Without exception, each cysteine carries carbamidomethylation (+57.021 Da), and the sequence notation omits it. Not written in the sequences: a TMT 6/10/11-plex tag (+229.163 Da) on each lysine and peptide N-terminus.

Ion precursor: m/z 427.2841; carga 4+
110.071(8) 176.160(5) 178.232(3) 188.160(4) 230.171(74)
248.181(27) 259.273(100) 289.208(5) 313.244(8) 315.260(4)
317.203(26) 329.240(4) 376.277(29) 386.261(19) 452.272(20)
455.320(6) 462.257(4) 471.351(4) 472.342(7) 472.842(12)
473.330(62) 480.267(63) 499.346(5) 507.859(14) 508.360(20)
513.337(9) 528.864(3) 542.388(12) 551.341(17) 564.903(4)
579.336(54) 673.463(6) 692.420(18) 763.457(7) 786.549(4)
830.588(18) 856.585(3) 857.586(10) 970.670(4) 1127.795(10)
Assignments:
- 230.17: whole tag
- 480.27: b2
- 473.33: y2
- 579.34: b3
- 376.28: y1
- 317.20: b1
- 452.27: a2
- 830.59: y3
- 692.42: b4
- 551.34: a3
- 507.86: y5++
- 542.39: AIK internal
- 1127.80: y6
- 763.46: b5
- 472.34: y4++
- 455.32: y2-H2O
- 289.21: a1
- 499.35: y5-NH3++
- 471.35: IK internal
- 462.26: b2-H2O
Peptide call: SYVLAIKPK
Certainty: 0.99
Could also be: none found
Chemical formula: C73[13C]12H143N14[15N]3O18; Calculated mass: 1705.1111 Da; Share of listed intensity explained: 64%; Backbone bonds with an ion: 8 of 8; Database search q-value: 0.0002; Source protein: Putative Rieske 2Fe-2S iron-sulfur protein YhfW (yhfW, O07622)

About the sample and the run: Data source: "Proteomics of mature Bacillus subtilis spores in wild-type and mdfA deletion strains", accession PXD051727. Sample species: Bacillus subtilis PY79. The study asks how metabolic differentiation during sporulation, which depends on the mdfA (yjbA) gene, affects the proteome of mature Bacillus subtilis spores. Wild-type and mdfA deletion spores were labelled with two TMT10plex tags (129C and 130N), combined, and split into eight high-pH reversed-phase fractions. Sample details: strain: PY79; material: mature spores; extract: high pH reversed-phase peptide fraction; fraction: 8. Digestion enzyme: trypsin. Instrument used: Orbitrap Fusion.